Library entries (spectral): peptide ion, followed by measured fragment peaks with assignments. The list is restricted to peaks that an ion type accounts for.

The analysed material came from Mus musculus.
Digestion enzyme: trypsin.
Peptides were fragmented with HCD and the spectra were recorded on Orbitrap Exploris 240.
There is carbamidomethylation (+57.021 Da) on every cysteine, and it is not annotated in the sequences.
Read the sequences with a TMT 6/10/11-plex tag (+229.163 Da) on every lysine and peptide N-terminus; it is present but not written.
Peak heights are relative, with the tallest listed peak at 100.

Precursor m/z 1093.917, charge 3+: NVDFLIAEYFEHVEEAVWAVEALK
110.0711[100] imm H
120.0806[64] imm F
818.4598[40] b5
136.0754[33] imm Y
558.3084[32] b3
1045.6243[32] y7
1131.6219[31] b8
854.4314[30] b12 2+
859.5424[28] y6
230.1700[25] cleaved tag
376.2753[25] y1
788.5042[24] y5
1571.8021[24] b11 iso1
931.5443[22] b6
689.4397[20] y4
1002.5794[19] b7
1570.7952[19] b11
968.9865[17] b14 2+ iso1
489.3582[17] y2
705.3764[17] b4
903.9666[14] b13 2+
560.3967[13] y3
1473.8068[13] y11
968.4863[11] b14 2+
237.1338[11] internal-HV
1294.6876[11] b9
159.0916[11] imm W
1216.7356[10] y9 iso1
1215.7253[10] y9
344.2136[9] b1
267.1076[9] internal-EH
300.1554[9] internal-EAV
Confidence: 0.99

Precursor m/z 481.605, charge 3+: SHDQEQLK
110.0711[100] imm H
376.2752[66] y1
489.3593[41] y2
569.2875[39] b3
230.1695[38] cleaved tag
349.1763[28] b4 2+
285.1473[24] b3 2+
227.6341[18] b2 2+
600.3903[15] y3-NH3
617.4177[15] y3
454.2589[14] b2
413.6974[12] b5 2+
746.4589[10] y4
317.2018[10] b1
826.3895[6] b5
477.7272[6] b6 2+
697.3455[6] b4
Confidence: 0.99

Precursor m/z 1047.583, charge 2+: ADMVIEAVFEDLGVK
120.0805[100] imm F
230.1694[90] cleaved tag
547.2744[70] b3
416.2336[64] b2
376.2746[56] y1
759.4274[50] b5
646.3415[50] b4
888.4708[49] b6
959.5078[40] b7
645.4501[39] y4
532.3655[28] y3
1058.5750[25] b8
1036.5902[22] y7
618.3474[21] a4
301.2068[17] b1
475.3426[15] y2
1206.6881[14] y9
1449.6995[13] b11
Confidence: 0.99

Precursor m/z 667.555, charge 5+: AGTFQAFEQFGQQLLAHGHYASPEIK
120.0805[100] imm F
376.2751[38] y1
459.2755[28] b3
715.4537[24] y4
805.4377[23] b6
734.4013[22] b5
110.0711[22] imm H
606.3442[21] b4
489.3586[21] y2
230.1694[18] cleaved tag
136.0755[13] imm Y
802.4871[13] y5
358.2305[13] b2
578.3477[9] a4
873.5245[8] y6
990.0378[8] y16 2+ iso1
1036.5845[8] y7
618.4057[7] y3
277.1172[7] internal-FE
240.0975[6] internal-EQ-H2O
441.2654[6] b3-H2O
227.1022[5] internal-PE
258.1077[5] internal-EQ
952.5100[5] b7
1230.6693[5] y9
832.9684[4] y13 2+
989.5370[4] y16 2+
195.0872[4] internal-HG
Confidence: 0.99